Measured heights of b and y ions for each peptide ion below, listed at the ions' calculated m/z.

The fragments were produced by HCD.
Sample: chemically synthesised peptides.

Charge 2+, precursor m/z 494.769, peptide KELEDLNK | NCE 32
147.11 35 y1
258.14 14 b2
261.16 46 y2
374.24 38 y3
489.27 30 y4
615.30 27 b5
618.31 19 y5
728.38 24 b6
731.39 100 y6
842.43 24 b7
860.44 97 y7

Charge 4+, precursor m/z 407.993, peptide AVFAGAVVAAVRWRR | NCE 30
171.11 17 b2
175.12 27 y1
318.18 2 b3
338.54 2 y8+++
371.56 3 y9+++
395.24 3 y10+++
414.25 10 y11+++
422.26 3 y6++
457.78 17 y7++
486.95 1 y13+++
507.31 37 y8++
517.30 2 y3
519.98 2 y14+++
556.84 27 y9++
592.36 12 y10++
620.87 100 y11++
656.39 44 y12++
729.93 1 y13++

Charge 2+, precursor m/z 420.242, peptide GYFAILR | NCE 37
175.12 73 y1
221.09 18 b2
288.20 22 y2
368.16 2 b3
401.29 42 y3
472.32 100 y4
619.39 94 y5

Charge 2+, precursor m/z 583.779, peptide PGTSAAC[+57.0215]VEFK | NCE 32
147.11 36 y1
155.08 78 b2
256.13 47 b3
294.18 69 y2
343.16 11 b4
377.18 2 y6++
412.70 1 y7++
414.20 9 b5
423.22 23 y3
456.22 2 y8++
485.24 10 b6
506.74 2 y9++
522.29 18 y4
645.27 8 b7
682.32 36 y5
744.33 9 b8
753.36 63 y6
824.40 56 y7
873.38 19 b9
911.43 66 y8
1012.48 50 y9
1020.45 4 b10
1069.50 100 y10

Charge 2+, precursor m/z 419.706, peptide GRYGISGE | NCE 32
148.06 100 y1
205.08 63 y2
214.13 13 b2
292.11 12 y3
317.67 2 b6++
346.18 2 b7++
377.19 3 b3
434.21 27 b4
547.30 46 b5
634.33 36 b6
691.35 29 b7

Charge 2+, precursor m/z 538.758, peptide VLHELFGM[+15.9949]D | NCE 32
134.04 17 y1
213.16 6 b2
281.08 34 y2
338.10 20 y3
350.22 39 b3
479.26 60 b4
485.17 7 y4
592.35 43 b5
739.41 21 b6
796.44 100 b7
864.36 4 y7
943.47 3 b8
977.44 2 y8